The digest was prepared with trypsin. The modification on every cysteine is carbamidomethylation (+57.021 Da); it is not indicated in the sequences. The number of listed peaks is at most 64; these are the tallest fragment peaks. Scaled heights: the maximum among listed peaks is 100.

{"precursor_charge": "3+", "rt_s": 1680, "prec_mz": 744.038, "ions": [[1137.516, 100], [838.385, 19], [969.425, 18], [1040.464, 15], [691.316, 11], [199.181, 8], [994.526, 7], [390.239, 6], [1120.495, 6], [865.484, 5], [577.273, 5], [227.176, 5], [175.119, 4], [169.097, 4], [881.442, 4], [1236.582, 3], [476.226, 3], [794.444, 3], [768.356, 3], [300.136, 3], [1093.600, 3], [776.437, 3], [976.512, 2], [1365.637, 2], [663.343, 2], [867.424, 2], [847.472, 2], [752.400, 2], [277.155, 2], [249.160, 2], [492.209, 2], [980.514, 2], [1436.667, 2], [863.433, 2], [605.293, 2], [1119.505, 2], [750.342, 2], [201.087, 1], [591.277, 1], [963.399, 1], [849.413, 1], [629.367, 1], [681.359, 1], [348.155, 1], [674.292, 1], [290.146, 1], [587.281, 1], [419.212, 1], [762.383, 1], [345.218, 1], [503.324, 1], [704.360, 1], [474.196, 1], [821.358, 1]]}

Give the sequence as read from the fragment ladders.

Precursor at m/z 744.038 and 3+, hence neutral mass 2229.092 Da.

y series from the C-terminal end, starting value H2O + H+ (19.018):
y1 175.119: +156.101 = R
y2 290.146: +115.027 = D
y3 476.226: +186.080 = W
y4 577.273: +101.047 = T
y5 691.316: +114.043 = N
y6 838.385: +147.069 = F
y7 969.425: +131.040 = M
y8 1040.464: +71.039 = A
y9 1137.516: +97.052 = P
y10 1236.582: +99.066 = V
y11 1365.637: +129.055 = E
y12 1436.667: +71.030 = A
From the end of the y ladder to the whole peptide (MH+): 793.43 = a gap of unknown composition

b ions read from the N-terminal end; the starting point is a proton (1.007):
b2 227.176: +226.169 = a mass that would fit L/I + L/I
b3 390.239: +163.063 = Y
b4 503.324: +113.085 = L/I
b 794.444: +291.120 = a gap consistent with Q + Y
b 865.484: +71.040 = A
b 994.526: +129.042 = E
b 1093.600: +99.074 = V

What the steps support is [226.169 Da]YL[291.120 Da]AEVPAMFNTWDR; they leave the rest open. L stands for leucine or isoleucine, which have the same mass.

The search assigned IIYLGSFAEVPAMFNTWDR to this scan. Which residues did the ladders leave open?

The gap of 226.169 is II, calculated 226.168.
The gap of 291.120 is GSF, calculated 291.122.
Peptide mass: 2229.093 Da (calculated).

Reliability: 0.99
Assigned peaks: 169.10 internal PA; 175.12 y(1); 199.18 a(2); 201.09 internal AE; 227.18 b(2); 249.16 internal IY-28; 277.16 internal IY; 290.15 y(2); 300.14 internal PAM; 348.16 internal FAE; 390.24 b(3); 476.23 y(3); 503.32 b(4); 577.27 y(4); 629.37 b(6)-18; 674.29 y(5)-17; 691.32 y(5); 776.44 b(7)-18; 794.44 b(7); 821.36 y(6)-17; 838.39 y(6); 847.47 b(8)-18; 865.48 b(8); 969.43 y(7); 976.51 b(9)-18; 994.53 b(9); 1040.46 y(8); 1093.60 b(10); 1119.51 y(9)-18; 1120.50 y(9)-17; 1137.52 y(9); 1236.58 y(10); 1365.64 y(11); 1436.67 y(12)